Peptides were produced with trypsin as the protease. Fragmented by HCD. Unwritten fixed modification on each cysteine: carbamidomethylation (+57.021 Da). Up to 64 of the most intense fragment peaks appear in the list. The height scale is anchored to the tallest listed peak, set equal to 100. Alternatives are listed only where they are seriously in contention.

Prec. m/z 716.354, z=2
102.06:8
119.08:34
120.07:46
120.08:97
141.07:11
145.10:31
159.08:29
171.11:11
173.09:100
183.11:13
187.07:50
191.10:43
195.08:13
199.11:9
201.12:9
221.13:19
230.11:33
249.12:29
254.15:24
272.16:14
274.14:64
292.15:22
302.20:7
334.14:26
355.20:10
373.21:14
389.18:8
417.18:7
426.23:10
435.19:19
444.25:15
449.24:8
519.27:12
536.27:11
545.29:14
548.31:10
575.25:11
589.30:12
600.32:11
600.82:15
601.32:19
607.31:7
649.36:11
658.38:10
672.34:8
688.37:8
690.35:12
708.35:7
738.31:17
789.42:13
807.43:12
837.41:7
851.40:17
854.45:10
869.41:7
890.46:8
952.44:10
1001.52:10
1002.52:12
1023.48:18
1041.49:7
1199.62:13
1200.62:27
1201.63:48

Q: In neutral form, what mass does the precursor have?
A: 1430.693 Da. Working: subtract the proton mass 1.00728 from the m/z, then multiply by 2.

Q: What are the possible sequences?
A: GEFTGTYITAVTAT [0.99]

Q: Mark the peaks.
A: y1 120.07; y2 191.10; y3 292.15; b2 187.07; b3 334.14; b4 435.19; b8 869.41; b10 1041.49; y1-H2O 102.06; y2-H2O 173.09; y3-H2O 274.14; y4-H2O 373.21; y5-H2O 444.25; y6-H2O 545.29; y7-H2O 658.38; b4-H2O 417.18; b6-H2O 575.25; b7-H2O 738.31; b8-H2O 851.40; b9-H2O 952.44; b10-H2O 1023.48; a2 159.08; internal AV 171.11; internal VT-H2O 183.11; internal VT 201.12; internal FT-CO 221.13; internal FT 249.12; internal TAV-H2O 254.15; internal TAV 272.16; internal YITA 449.24; imm F 120.08

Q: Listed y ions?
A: y1, y2 and y3.

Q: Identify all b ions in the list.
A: b2, b3, b4, b8 and b10.

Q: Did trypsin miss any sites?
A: Zero.